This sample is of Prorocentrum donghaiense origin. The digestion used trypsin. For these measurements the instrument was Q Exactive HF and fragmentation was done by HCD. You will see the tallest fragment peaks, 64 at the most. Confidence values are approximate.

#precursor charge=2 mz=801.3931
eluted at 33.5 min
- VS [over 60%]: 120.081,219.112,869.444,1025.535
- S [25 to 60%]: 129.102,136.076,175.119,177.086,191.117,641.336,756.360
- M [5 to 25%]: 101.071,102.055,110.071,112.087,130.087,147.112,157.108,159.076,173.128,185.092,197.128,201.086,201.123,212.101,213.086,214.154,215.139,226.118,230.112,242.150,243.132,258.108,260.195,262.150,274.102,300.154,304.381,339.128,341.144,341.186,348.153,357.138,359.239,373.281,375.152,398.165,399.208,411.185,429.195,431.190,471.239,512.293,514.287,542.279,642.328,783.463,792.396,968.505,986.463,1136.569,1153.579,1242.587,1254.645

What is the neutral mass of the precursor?
The neutral mass is 1600.772 Da, from (m/z − 1.00728) × 2.

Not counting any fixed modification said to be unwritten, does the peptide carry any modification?
No reportable modification.

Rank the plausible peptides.
FAETQGVLDELHSR (confidence 0.90)

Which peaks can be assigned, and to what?
175.119 -> y(1) | 262.150 -> y(2) | 399.208 -> y(3) | 512.293 -> y(4) | 641.336 -> y(5) | 756.360 -> y(6) | 869.444 -> y(7) | 968.505 -> y(8) | 1025.535 -> y(9) | 1153.579 -> y(10) | 1254.645 -> y(11) | 219.112 -> b(2) | 348.153 -> b(3) | 157.108 -> y(1)-H2O | 1136.569 -> y(10)-NH3 | 431.190 -> b(4)-H2O | 191.117 -> a(2) | 792.396 -> p-H2O(2+) | 201.086 -> internal AE | 212.101 -> internal TQ-H2O | 215.139 -> internal EL-CO | 230.112 -> internal TQ | 243.132 -> internal EL | 101.071 -> Q immonium | 102.055 -> E immonium | 110.071 -> H immonium | 112.087 -> R-NH3 immonium | 120.081 -> F immonium